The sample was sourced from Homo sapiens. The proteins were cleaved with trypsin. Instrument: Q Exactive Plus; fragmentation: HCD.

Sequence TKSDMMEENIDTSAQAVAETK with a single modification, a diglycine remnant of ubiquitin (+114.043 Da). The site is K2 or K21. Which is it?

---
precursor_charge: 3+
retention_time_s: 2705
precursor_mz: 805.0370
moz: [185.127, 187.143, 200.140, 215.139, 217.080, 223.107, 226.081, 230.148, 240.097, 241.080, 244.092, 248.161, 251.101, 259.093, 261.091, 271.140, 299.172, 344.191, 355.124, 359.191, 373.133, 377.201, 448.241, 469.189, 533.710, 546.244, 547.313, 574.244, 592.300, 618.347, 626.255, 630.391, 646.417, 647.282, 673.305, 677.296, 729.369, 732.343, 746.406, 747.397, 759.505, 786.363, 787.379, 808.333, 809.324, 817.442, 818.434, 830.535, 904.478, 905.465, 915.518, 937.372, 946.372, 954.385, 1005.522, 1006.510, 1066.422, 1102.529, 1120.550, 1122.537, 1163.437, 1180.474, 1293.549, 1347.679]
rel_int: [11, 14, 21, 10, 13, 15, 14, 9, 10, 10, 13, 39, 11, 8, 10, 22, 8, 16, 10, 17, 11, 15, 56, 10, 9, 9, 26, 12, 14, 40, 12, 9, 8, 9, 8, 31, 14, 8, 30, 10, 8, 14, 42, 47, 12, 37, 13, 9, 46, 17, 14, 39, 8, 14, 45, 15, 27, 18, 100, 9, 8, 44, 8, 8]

The site is K2, that is, TK[GG]SDMMEENIDTSAQAVAETK. y4 at 448.241, b6 at 808.333 and y11 at 1120.550 can be explained by K2 but not by K21.

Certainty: 0.99
Peaks accounted for: y11 (1120.550); y4 (448.241); b6 (808.333); y9 (904.478); y10 (1005.522); b9 (1180.474); y6 (618.347); b7 (937.372); y2 (248.161); y8 (817.442); b5 (677.296); y7 (746.406); b8 (1066.422); y5 (547.313); internal-AQA (271.140); y11-18 (1102.529); y3-18 (359.191); b2 (344.191); y3 (377.201); y7-17 (729.369); internal-EN-18 (226.081); internal-EN (244.092); internal-DT (217.080); internal-ME (261.091); internal-EE-18 (241.080); b7^2+ (469.189); b8^2+ (533.710); b4 (546.244); b10^2+ (647.282); y2-18 (230.148); y13 (1347.679); internal-EE (259.093); b10 (1293.549); internal-QAV (299.172); b9-17 (1163.437)